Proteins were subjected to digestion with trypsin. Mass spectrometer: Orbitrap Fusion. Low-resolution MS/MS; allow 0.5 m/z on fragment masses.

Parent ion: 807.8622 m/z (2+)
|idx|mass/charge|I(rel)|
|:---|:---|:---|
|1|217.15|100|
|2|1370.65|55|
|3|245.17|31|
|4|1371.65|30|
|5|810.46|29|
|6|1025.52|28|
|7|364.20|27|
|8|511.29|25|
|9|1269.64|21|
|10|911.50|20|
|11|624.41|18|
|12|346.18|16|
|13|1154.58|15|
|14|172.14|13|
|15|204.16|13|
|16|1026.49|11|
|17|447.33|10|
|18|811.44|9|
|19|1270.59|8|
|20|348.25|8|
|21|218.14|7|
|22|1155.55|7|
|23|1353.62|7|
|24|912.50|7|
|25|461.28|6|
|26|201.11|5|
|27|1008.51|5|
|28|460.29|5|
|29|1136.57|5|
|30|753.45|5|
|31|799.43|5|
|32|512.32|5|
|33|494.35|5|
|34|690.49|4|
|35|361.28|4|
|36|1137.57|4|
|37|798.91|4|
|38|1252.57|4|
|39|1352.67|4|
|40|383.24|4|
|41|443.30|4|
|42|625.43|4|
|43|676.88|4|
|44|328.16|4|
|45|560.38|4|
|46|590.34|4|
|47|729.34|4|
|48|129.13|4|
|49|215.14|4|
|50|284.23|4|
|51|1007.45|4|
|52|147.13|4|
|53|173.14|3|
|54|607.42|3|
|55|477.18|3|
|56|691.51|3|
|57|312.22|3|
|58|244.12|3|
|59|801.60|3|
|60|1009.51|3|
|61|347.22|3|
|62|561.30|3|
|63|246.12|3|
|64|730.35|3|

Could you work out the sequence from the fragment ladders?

Precursor at m/z 807.8622 and 2+, hence neutral mass 1613.710 Da.

y ions in order from the C-terminus, measured from water plus a proton (19.018):
y1 147.13: +128.11 = K/Q
y2 204.16: +57.03 = G
y3 364.20: +160.04 = C(+57.02)
y4 511.29: +147.09 = F
y5 624.41: +113.12 = L/I
y6 753.45: +129.04 = E
y7 810.46: +57.01 = G
y8 911.50: +101.04 = T
y9 1025.52: +114.02 = N
y10 1154.58: +129.06 = E
y11 1269.64: +115.06 = D
y12 1370.65: +101.01 = T
From the final y ion to the whole peptide (MH+): 244.07 = tentatively D + E, or F + P, or L/I + M, or M(+15.99) + P, order unknown

Reading the b ions from the N-terminus, with a proton (1.007) as the start:
b2 245.17: +244.16 = tentatively D + E, or F + P, or L/I + M, or M(+15.99) + P, order unknown
b4 461.28: +216.11 = tentatively D + T, or E + S, order unknown
b5 590.34: +129.06 = E

Putting the steps together: [gap 244.16]TDENTGELFC[Carbamidomethyl]G(K/Q). This is not a full sequence. Leu and Ile weigh the same, so both are written L.

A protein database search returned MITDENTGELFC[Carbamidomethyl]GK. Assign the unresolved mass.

244.16: MI, 244.125 by calculation
Peptide mass: 1613.707 Da (calculated).

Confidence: 0.99
Identified fragments: 129.13 is y1-H2O, 147.13 is y1, 204.16 is y2, 217.15 is a2, 245.17 is b2, 328.16 is b3-H2O, 346.18 is b3 or y3-H2O, 364.20 is y3, 443.30 is b4-H2O, 447.33 is y8-H2O++, 461.28 is b4, 494.35 is y4-NH3, 511.29 is y4, 512.32 is y4 13C, 590.34 is b5, 607.42 is y5-NH3, 624.41 is y5, 625.43 is y5 13C, 753.45 is y6, 798.91 is p-H2O++, 810.46 is y7, 811.44 is y7 13C, 911.50 is y8, 912.50 is y8 13C, 1007.45 is y9-H2O, 1008.51 is y9-NH3, 1009.51 is y9-NH3 13C, 1025.52 is y9, 1026.49 is y9 13C, 1136.57 is y10-H2O, 1154.58 is y10, 1155.55 is y10 13C, 1252.57 is y11-NH3, 1269.64 is y11, 1270.59 is y11 13C, 1352.67 is y12-H2O, 1353.62 is y12-NH3, 1370.65 is y12, 1371.65 is y12 13C